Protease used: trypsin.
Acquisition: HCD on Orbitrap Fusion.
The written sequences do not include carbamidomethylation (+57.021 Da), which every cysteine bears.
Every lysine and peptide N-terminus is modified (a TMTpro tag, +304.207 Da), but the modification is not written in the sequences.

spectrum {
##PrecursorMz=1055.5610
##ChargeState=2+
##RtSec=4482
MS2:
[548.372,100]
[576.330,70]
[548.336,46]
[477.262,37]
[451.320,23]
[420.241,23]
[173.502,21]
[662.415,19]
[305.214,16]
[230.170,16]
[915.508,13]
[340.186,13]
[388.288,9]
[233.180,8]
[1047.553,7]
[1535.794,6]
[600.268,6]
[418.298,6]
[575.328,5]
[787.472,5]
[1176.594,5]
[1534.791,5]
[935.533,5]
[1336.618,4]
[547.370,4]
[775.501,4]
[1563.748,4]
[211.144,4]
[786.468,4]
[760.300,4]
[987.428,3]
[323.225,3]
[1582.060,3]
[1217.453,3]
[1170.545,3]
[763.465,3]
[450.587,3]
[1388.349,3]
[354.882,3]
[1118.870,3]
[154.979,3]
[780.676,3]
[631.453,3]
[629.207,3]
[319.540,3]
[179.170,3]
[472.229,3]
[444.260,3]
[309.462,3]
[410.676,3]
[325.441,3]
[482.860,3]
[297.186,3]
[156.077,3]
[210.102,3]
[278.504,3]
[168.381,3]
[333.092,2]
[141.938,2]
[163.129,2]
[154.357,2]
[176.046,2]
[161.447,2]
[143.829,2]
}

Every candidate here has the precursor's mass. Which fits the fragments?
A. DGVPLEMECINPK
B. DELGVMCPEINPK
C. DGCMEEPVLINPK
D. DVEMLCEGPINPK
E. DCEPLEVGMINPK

Result: A, DGVPLEMECINPK. Matched b and y ion counts: 11 for A, 5 for B, 6 for C, 5 for D and 5 for E.

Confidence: 99%
Matched peaks:
451.320	y1
548.372	y2
662.415	y3
775.501	y4
935.533	y5
1534.791	y10
420.241	b1
477.262	b2
576.330	b3
786.468	b5
915.508	b6
1047.553	y6-NH3
548.336	a3
211.144	internal PL
340.186	internal PLE
600.268	internal PLEME
760.300	internal PLEMEC
305.214	cleaved tag
1535.794	y10 iso1